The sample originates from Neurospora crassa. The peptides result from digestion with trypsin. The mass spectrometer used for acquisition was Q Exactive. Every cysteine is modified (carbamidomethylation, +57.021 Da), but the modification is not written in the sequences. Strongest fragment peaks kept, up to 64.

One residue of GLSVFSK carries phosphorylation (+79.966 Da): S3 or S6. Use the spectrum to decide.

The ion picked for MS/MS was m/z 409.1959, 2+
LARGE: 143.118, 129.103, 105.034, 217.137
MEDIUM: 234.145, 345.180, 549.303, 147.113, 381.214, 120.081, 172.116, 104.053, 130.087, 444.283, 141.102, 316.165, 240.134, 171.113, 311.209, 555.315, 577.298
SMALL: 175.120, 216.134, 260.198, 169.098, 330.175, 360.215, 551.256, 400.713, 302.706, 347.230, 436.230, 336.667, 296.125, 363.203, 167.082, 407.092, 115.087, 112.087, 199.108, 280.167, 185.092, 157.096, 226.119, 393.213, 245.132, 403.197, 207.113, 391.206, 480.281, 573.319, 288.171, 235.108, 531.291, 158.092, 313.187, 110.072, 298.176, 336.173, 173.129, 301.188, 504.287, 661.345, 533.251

site: S3 | peptide: GLS[+79.9663]VFSK. ion(s): y2 at 234.145, y3 at 381.214 and y4 at 480.281 | fits: S3 | does not fit: S6.

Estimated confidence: 0.99
Peak annotations: 147.113 -> y1, 234.145 -> y2, 381.214 -> y3, 480.281 -> y4, 171.113 -> b2, 129.103 -> y1-H2O, 130.087 -> y1-NH3, 216.134 -> y2-H2O, 363.203 -> y3-H2O, 549.303 -> y5-H3PO4, 240.134 -> b3-H3PO4, 143.118 -> a2, 120.081 -> imm F